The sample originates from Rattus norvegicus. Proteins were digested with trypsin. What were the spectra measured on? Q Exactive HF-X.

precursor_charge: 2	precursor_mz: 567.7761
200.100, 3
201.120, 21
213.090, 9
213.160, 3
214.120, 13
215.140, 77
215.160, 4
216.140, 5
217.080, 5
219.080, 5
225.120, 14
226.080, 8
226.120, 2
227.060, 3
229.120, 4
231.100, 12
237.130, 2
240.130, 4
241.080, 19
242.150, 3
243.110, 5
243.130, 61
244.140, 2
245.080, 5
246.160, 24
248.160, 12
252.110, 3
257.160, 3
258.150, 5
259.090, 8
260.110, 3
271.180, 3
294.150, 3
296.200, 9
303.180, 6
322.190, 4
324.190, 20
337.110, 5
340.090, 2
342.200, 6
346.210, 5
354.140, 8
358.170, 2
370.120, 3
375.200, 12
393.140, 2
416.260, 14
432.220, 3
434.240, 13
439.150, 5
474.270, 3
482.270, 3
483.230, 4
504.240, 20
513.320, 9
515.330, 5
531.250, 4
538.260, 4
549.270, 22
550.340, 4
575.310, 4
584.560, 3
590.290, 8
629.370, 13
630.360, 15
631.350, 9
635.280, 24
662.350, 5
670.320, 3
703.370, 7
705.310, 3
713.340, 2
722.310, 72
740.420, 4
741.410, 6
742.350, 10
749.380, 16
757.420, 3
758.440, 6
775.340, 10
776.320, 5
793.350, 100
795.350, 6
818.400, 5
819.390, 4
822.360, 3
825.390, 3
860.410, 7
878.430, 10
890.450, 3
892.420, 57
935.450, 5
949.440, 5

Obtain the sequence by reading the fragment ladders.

A neutral mass of 1133.538 Da follows from the precursor at m/z 567.7761 with charge 2+.

The y ladder begins at 19.018 (water plus a proton) and is read from the C-terminus:
y2 246.160: +227.142 = possibly A + R, or L/I + N, or Q + V (order not shown)
y3 375.200: +129.040 = E
y4 504.240: +129.040 = E
y5 635.280: +131.040 = M
y6 722.310: +87.030 = S
y7 793.350: +71.040 = A
y8 892.420: +99.070 = V
MH+ exceeds the last y ion by 242.12, corresponding to possibly E + L/I, or K + N (order not shown)

b ladder as read from the N-terminus, with a proton (1.007) as the base:
b2 243.130: +242.123 = possibly E + L/I, or K + N (order not shown)
b3 342.200: +99.070 = V

These steps get as far as {242.123}VASMEE{227.142}, leaving the gaps open.

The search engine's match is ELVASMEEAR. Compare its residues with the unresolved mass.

242.123 Da is EL, whose residues add up to 242.127.
227.142 Da is AR, whose residues add up to 227.138.
The whole peptide comes to 1133.539 Da, against 1133.538 measured.

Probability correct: 0.99
Peak identities: 213.160 internal LV | 215.140 a2 | 219.080 internal SM | 225.120 b2-H2O | 241.080 internal EE-H2O | 243.130 b2 | 246.160 y2 | 259.090 internal EE | 324.190 b3-H2O | 342.200 b3 | 358.170 y3-NH3 | 375.200 y3 | 482.270 b5-H2O | 504.240 y4 | 635.280 y5 | 722.310 y6 | 742.350 b7-H2O | 775.340 y7-H2O | 776.320 y7-NH3 | 793.350 y7 | 892.420 y8